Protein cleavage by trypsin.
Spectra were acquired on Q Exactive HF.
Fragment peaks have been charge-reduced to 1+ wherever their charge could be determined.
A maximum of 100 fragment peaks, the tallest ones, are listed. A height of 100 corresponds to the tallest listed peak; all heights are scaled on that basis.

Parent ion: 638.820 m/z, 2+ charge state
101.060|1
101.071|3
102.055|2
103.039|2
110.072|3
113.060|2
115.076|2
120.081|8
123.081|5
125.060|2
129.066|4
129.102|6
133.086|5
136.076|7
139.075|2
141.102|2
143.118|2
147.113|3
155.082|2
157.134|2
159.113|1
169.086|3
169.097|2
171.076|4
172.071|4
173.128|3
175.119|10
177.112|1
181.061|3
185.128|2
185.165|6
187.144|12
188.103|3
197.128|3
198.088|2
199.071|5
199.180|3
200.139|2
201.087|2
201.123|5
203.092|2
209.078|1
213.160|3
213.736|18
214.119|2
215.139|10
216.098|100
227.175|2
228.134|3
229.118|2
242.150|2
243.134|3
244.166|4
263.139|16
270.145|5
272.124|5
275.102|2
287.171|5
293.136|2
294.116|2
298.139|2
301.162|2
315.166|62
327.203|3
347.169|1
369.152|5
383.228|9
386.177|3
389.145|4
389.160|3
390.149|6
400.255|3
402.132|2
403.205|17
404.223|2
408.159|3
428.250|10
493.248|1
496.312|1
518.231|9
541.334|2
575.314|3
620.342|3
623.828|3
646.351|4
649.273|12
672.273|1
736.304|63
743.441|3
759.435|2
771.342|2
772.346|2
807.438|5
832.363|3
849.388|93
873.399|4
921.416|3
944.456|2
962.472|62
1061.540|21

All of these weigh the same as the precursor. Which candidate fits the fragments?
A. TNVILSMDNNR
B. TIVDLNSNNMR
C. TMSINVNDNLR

Candidate A, TNVILSMDNNR. The number of matched b and y ions is 12 for A, 2 for B and 1 for C.

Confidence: 99%
Peak assignments: y1 (175.12), y3 (403.21), y4 (518.23), y5 (649.27), y6 (736.30), y7 (849.39), y8 (962.47), y9 (1061.54), b2 (216.10), b3 (315.17), b4 (428.25), b5 (541.33), y3-NH3 (386.18), y7-NH3 (832.36), y8-H2O (944.46), b2-H2O (198.09), b2-NH3 (199.07), b3-NH3 (298.14), a2 (188.10), a3 (287.17), a4 (400.26), int(LS-CO) (173.13), int(VI-CO) (185.17), int(IL-CO) (199.18), int(LS) (201.12), int(VI) (213.16), int(NV) (214.12), int(IL) (227.18), int(NVI) (327.20)